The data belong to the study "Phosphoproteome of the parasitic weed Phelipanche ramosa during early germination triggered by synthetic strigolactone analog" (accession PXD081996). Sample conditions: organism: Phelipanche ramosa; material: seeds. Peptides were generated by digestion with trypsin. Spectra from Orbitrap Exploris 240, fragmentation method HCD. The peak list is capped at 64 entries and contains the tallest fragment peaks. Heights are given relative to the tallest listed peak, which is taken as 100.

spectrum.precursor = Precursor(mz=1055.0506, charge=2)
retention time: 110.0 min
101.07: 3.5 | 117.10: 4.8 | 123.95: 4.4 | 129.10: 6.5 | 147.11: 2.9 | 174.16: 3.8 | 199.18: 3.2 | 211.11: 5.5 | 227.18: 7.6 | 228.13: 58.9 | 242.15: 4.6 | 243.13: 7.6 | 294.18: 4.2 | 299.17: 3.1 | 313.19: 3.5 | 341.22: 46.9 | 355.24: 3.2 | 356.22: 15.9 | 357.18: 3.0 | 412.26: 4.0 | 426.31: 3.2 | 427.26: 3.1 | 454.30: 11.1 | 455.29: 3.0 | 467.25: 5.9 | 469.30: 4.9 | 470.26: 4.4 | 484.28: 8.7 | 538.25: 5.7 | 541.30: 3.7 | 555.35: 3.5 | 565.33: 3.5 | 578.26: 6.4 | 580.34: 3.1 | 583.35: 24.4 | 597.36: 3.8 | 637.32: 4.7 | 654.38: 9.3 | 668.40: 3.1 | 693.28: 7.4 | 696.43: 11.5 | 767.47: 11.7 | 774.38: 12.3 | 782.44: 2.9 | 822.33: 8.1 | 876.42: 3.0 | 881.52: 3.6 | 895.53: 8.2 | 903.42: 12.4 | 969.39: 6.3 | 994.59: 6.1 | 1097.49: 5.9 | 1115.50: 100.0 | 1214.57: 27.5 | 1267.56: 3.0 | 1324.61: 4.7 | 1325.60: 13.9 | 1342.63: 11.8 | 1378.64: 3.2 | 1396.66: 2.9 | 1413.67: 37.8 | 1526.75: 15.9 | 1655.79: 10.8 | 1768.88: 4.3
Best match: VQLLEIAQVPDEHVN[+0.9840]EFK
Posterior probability: 95%
Could also be: n/a
Modifications: deamidation on N15
Chemical formula: C95H149N23O31
Intensity explained: 87%
Bonds covered: 14 of 17
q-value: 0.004
Annotated peaks: 101.07 imm(Q) | 129.10 y1-H2O+ | 147.11 y1+ | 199.18 int LL-CO | 211.11 b2-NH3+ | 227.18 int LL | 228.13 b2+ | 242.15 int QL | 243.13 int LE | 294.18 y2+ | 299.17 int AQV | 313.19 int IAQ | 341.22 b3+ | 355.24 int QLL | 356.22 int LLE | 412.26 int IAQV | 426.31 a4+ | 427.26 int LEIA | 454.30 b4+ | 469.30 int LLEI | 484.28 int QLLE | 538.25 y4+ | 555.35 a5+ | 565.33 b5-H2O+ | 578.26 int PDEHV | 583.35 b5+ | 637.32 y5+ | 693.28 int PDEHVN[+0.9840] | 696.43 b6+ | 767.47 b7+ | 774.38 y6+ | 876.42 y15-NH3++ | 895.53 b8+ | 903.42 y7+ | 994.59 b9+ | 1097.49 y9-H2O+ | 1115.50 y9+ | 1214.57 y10+ | 1324.61 y11-H2O+ | 1325.60 y11-NH3+ | 1342.63 y11+ | 1413.67 y12+ | 1526.75 y13+ | 1655.79 y14+ | 1768.88 y15+